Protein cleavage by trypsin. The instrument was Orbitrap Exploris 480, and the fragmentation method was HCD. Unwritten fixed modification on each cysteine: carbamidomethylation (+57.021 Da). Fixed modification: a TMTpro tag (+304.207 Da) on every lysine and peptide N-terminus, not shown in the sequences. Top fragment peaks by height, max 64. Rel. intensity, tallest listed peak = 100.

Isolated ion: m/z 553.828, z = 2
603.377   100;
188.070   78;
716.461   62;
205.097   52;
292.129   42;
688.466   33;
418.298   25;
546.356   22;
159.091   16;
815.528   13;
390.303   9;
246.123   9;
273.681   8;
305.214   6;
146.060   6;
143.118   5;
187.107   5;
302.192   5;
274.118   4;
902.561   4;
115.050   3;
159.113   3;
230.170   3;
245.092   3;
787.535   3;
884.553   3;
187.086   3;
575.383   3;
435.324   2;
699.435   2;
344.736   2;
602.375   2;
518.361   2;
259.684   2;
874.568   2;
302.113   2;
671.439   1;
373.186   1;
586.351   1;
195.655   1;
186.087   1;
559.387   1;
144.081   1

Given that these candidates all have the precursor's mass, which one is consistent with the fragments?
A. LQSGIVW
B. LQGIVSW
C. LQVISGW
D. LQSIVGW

It's B: LQGIVSW. Per candidate, the matched b and y ions number 4 for A, 8 for B, 4 for C and 4 for D.

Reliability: 99%
Identified fragments: 159.09: imm W, 159.11: int VS-28, 186.09: int QG, 187.09: y1-18, 187.11: int VS, 205.10: y1, 274.12: y2-18, 292.13: y2, 305.21: tag ion, 373.19: y3-18, 390.30: a1, 418.30: b1, 518.36: a2, 546.36: b2, 575.38: a3, 586.35: b3-17, 603.38: b3, 688.47: a4, 699.44: b4-17, 716.46: b4, 787.54: a5, 815.53: b5, 874.57: a6, 884.55: b6-18, 902.56: b6